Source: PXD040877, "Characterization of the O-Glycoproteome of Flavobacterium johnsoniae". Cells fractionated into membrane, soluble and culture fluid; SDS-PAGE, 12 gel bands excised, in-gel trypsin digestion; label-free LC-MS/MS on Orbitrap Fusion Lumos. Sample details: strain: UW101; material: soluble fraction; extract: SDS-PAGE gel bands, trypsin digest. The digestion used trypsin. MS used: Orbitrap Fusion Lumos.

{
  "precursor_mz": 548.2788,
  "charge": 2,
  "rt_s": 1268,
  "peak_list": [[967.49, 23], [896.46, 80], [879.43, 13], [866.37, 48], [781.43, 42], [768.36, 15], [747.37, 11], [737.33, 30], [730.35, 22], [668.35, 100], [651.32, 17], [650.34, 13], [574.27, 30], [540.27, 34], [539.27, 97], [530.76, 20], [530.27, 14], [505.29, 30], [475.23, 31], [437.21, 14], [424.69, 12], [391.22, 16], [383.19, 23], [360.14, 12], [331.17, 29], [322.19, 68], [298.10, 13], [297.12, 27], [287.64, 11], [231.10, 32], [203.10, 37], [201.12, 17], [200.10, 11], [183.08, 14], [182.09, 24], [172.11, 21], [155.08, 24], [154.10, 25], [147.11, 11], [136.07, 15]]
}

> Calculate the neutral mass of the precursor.
The value is 1094.543 Da, the product of (m/z − 1.00728) and 2.

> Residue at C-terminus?
K = lysine.

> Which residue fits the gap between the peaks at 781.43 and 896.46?
They sit 115.03 apart, and that matches aspartate (D) (residue mass 115.03).

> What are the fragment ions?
{"147.11": "y1 +K", "505.29": "y3 +RW(+15.99)", "668.35": "y4 +Y", "781.43": "y5 +I", "391.22": "y5++", "896.46": "y6 +D", "967.49": "y7 +A", "200.10": "b2 +QA", "747.37": "b6", "475.23": "b7++ +W(+15.99)", "331.17": "y2-H2O", "650.34": "y4-H2O", "651.32": "y4-NH3", "879.43": "y6-NH3", "182.09": "b2-H2O", "183.08": "b2-NH3", "297.12": "b3-H2O", "298.10": "b3-NH3", "730.35": "b6-NH3", "172.11": "a2", "539.27": "precursor-H2O++", "136.07": "Imm-Y"}

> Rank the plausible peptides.
QADIYRW(+15.99)K (fairly confident)